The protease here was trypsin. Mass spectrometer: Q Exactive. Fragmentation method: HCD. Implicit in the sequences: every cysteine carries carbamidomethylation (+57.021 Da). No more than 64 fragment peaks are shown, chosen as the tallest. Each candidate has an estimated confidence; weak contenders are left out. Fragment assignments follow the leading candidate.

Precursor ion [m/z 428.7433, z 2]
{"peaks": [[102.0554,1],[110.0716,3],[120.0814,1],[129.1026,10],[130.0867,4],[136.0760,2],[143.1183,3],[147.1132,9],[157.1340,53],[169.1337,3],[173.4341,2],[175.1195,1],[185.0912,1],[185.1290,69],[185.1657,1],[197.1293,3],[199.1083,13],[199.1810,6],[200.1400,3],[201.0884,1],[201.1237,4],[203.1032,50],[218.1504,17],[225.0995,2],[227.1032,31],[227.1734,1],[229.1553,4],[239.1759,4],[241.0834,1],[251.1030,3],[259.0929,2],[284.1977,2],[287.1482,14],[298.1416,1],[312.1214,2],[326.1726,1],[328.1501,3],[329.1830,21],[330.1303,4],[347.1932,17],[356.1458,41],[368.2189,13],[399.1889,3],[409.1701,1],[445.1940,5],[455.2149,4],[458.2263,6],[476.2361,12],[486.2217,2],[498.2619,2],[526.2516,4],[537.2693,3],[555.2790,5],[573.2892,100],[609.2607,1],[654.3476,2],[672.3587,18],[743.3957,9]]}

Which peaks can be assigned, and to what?
147.1132  y1
218.1504  y2
347.1932  y3
476.2361  y4
573.2892  y5
287.1482  y5++
672.3587  y6
743.3957  y7
185.1290  b2
284.1977  b3
129.1026  y1-H2O
130.0867  y1-NH3
200.1400  y2-H2O
201.1237  y2-NH3
329.1830  y3-H2O
458.2263  y4-H2O
555.2790  y5-H2O
654.3476  y6-H2O
157.1340  a2
169.1337  int(VP-CO)
197.1293  int(VP)
199.1083  int(PE-CO)
201.0884  int(EA)
227.1032  int(PE)
241.0834  int(EE-H2O)
259.0929  int(EE)
312.1214  int(EEA-H2O)
326.1726  int(VPE)
330.1303  int(EEA)
356.1458  int(PEE)
455.2149  int(VPEE)
102.0554  immonium E

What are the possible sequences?
LAVPEEAK (confidence 99%)

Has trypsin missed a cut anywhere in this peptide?
No missed sites.